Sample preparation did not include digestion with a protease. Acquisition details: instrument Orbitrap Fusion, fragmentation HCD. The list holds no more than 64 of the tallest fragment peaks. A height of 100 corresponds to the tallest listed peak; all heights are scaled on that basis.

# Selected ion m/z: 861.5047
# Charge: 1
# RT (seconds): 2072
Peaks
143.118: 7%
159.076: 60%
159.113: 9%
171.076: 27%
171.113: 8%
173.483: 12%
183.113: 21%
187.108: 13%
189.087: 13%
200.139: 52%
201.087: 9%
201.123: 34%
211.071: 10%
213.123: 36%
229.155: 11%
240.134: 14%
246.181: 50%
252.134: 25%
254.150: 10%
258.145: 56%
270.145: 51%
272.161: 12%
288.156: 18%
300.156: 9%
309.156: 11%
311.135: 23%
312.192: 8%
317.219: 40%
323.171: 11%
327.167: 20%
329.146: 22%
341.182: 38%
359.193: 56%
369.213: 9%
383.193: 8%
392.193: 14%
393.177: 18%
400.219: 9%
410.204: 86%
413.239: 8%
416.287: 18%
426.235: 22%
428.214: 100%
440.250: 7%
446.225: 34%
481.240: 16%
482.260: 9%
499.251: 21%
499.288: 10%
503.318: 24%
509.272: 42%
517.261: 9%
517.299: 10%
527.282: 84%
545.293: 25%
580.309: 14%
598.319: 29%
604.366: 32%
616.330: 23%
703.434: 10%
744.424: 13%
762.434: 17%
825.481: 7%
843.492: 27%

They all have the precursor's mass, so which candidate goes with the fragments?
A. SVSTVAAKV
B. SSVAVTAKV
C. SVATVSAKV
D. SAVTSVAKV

Option D: SAVTSVAKV.

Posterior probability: 0.99
Fragment annotation:
| m/z | ion |
|---|---|
| 143.118 | internal AV-28 |
| 159.076 | b2 |
| 159.113 | internal SV-28 |
| 171.076 | internal TS-18 |
| 171.113 | internal AV |
| 183.113 | internal VT-18 |
| 187.108 | internal SV |
| 189.087 | internal TS |
| 200.139 | internal AK |
| 201.123 | internal VT |
| 246.181 | y2 |
| 254.150 | internal AVT-18 |
| 258.145 | b3 |
| 270.145 | internal VTS-18 |
| 272.161 | internal AVT |
| 288.156 | internal VTS |
| 317.219 | y3 |
| 341.182 | b4-18 |
| 359.193 | b4 |
| 416.287 | y4 |
| 428.214 | b5-18 |
| 446.225 | b5 |
| 503.318 | y5 |
| 517.299 | a6 |
| 527.282 | b6-18 |
| 545.293 | b6 |
| 598.319 | b7-18 |
| 604.366 | y6 |
| 616.330 | b7 |
| 703.434 | y7 |
| 744.424 | b8 |
| 843.492 | prec-18 |